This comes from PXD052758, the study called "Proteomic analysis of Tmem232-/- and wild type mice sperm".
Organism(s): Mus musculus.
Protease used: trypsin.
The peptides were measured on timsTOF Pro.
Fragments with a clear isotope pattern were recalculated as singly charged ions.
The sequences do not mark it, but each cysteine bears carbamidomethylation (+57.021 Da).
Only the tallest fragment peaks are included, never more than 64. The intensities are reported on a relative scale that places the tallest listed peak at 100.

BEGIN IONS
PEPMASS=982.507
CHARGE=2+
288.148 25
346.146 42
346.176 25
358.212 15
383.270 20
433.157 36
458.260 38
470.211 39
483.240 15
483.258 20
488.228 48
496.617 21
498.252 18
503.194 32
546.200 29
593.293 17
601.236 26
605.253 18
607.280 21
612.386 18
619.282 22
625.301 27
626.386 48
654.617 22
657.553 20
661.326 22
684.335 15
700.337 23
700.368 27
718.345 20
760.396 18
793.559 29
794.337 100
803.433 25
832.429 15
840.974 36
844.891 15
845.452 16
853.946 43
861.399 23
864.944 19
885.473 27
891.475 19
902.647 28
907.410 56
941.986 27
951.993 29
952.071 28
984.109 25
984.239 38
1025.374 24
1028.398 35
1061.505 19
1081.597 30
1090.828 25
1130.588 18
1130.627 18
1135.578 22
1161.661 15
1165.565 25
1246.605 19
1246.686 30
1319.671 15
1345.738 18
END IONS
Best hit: TASDLMVLLLLGDESMQK
How sure: fairly high, 90%
Modifications: none
Molecular formula: C84H146N20O29S2
Matched intensity: 20%
Identified fragments:
b5: 488.228
y5-NH3: 605.253
b6: 619.282
b7-H2O: 700.337
b7: 718.345
y7: 794.337
y8: 907.410
y11: 1246.686
y12: 1345.738